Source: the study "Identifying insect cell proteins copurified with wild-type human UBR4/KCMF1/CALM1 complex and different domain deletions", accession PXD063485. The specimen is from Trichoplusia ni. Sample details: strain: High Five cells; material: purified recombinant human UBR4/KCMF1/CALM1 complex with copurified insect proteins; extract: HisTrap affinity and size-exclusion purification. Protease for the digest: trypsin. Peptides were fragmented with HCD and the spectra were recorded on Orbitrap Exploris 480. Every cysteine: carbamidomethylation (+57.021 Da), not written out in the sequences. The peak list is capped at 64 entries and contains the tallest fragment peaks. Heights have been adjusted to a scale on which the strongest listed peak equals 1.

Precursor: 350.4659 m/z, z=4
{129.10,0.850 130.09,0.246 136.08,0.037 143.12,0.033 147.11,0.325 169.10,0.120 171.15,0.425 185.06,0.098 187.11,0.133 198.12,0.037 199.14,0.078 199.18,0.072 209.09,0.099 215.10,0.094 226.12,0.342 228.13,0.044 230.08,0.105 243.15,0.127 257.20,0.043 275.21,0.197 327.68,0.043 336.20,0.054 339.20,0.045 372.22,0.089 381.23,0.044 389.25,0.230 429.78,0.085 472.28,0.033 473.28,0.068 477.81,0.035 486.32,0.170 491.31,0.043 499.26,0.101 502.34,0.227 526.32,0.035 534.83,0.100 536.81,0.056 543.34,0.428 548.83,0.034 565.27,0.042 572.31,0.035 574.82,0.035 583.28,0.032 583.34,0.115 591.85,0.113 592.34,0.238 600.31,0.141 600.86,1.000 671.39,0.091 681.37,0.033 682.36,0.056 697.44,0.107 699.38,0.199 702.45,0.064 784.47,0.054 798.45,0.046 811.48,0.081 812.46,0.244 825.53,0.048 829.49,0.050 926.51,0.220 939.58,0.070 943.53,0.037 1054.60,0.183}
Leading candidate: VVDNLRTVINKK
Certainty: 99%
Mods: none; Chemical formula: C61H111N19O18; Monoisotopic mass: 1397.8354 Da; Error: -0.7 ppm; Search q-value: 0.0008; Taxon: Trichoplusia ni
Peak assignments: y1 (147.11) | y2 (275.21) | y3 (389.25) | y4 (502.34) | y6 (702.45) | y7++ (429.78) | y8++ (486.32) | y9++ (543.34) | y10++ (600.86) | b2 (199.14) | b7 (798.45) | y1-H2O (129.10) | y1-NH3 (130.09) | y2-H2O (257.20) | y3-NH3 (372.22) | y8-NH3++ (477.81) | y9-NH3++ (534.83) | y10-H2O++ (591.85) | y10-NH3++ (592.34) | a2 (171.15) | int. VD-CO (187.11) | int. VD (215.10) | int. NL (228.13) | int. DN (230.08) | int. NK (243.15) | int. DNLR (499.26)